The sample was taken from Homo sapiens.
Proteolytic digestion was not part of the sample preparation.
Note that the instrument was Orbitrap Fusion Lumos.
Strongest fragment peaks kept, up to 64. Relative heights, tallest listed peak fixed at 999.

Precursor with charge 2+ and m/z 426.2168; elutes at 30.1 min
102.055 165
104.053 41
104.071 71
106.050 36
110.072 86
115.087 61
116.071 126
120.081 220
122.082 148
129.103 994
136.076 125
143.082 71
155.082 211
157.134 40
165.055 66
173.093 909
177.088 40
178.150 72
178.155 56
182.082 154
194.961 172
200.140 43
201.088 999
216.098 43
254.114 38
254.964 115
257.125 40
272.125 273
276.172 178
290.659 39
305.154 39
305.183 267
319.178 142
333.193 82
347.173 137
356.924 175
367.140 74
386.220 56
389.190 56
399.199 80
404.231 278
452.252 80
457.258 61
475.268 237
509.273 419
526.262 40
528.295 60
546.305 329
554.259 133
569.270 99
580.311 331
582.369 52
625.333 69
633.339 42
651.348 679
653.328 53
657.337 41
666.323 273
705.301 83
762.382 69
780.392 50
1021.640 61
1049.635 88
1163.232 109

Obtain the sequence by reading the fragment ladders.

Converting the precursor at m/z 426.2168 (2+) to neutral mass gives 850.419 Da.

y ions, from the C-terminus, starting at water plus a proton (19.018):
y1 106.050: +87.032 = S
y2 177.088: +71.038 = A
y3 305.183: +128.095 = K
y4 452.252: +147.069 = F
y5 509.273: +57.021 = G
y6 580.311: +71.038 = A
y7 651.348: +71.037 = A
y8 780.392: +129.044 = E
Delta (MH+ - last y): 71.03 = A

Beginning at a proton (1.007), read the b ions from the N-terminus:
b2 201.088: +200.081 = perhaps A + E, or C + P (order unknown)
b3 272.125: +71.037 = A

The matched peptide reads AEAAGFKAS and has a calculated mass of 850.418 Da.

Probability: 0.99
Peak assignments: {"102.055": "immonium E", "106.050": "y1", "115.087": "int AA-CO", "120.081": "immonium F", "143.082": "int AA", "173.093": "a2", "177.088": "y2", "200.140": "int KA", "201.088": "b2", "254.114": "b3-H2O", "272.125": "b3", "276.172": "int FK", "290.659": "y6++", "305.183": "y3", "333.193": "int GFK", "347.173": "int AAGF", "404.231": "int AGFK", "452.252": "y4", "509.273": "y5", "580.311": "y6", "633.339": "y7-H2O", "651.348": "y7", "657.337": "b7-H2O", "762.382": "y8-H2O", "780.392": "y8"}